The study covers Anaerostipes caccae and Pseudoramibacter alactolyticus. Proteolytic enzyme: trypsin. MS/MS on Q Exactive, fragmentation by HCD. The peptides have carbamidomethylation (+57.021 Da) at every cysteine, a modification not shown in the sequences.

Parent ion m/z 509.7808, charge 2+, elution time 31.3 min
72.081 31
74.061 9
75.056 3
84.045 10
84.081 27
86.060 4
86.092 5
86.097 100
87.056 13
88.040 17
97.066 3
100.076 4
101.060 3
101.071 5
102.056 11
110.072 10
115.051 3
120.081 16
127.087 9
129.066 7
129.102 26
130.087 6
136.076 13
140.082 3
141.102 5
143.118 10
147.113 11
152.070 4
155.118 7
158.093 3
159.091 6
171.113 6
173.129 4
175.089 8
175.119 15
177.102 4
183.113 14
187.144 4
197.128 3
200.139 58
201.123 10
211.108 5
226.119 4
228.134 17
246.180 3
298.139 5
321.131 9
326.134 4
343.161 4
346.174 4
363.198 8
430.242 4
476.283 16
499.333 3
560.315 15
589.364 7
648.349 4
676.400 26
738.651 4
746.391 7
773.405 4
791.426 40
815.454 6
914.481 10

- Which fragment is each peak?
  175.119 (y1 +R); 363.198 (y3 +ST); 476.283 (y4 +I); 589.364 (y5 +L); 676.400 (y6 +S); 791.426 (y7 +D); 228.134 (b2 +NL); 343.161 (b3 +D); 158.093 (y1-NH3); 346.174 (y3-NH3); 211.108 (b2-NH3); 326.134 (b3-NH3); 87.056 (a1); 200.139 (a2); 173.129 (int SL-CO); 183.113 (int SL-H2O); 201.123 (int SL); 74.061 (imm. T); 86.097 (imm. L/I); 88.040 (imm. D)

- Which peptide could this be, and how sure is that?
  {"NLDSLISTR": "secure, 99%"}